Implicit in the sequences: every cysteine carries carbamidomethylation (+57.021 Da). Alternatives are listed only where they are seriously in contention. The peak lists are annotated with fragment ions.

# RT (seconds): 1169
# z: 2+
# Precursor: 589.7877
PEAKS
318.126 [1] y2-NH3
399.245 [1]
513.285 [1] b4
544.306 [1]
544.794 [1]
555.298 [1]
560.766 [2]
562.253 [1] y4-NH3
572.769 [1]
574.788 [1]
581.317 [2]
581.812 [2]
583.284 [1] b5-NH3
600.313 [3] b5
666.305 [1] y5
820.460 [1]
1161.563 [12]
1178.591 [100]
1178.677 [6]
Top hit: RLENSPFCR [90%]
Mods: only the fixed ones | Calculated monoisotopic mass: 1177.5662 Da | Precursor mass error: -4.6 ppm | Intensity explained: 6% | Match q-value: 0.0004 | Measured neutral mass: 1177.561 Da | Residues the ladder does not order: R1-N4, P6-R9

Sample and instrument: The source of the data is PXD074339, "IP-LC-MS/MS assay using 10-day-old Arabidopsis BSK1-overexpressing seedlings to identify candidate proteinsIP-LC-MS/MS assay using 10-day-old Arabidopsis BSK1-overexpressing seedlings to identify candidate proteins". The sample comes from Arabidopsis thaliana. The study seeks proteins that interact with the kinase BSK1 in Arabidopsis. Recorded for this sample: material: seedlings; time: 10 days; extract: anti-GFP immunoprecipitation. enzyme=trypsin. Run on timsTOF Pro, fragmented with CID.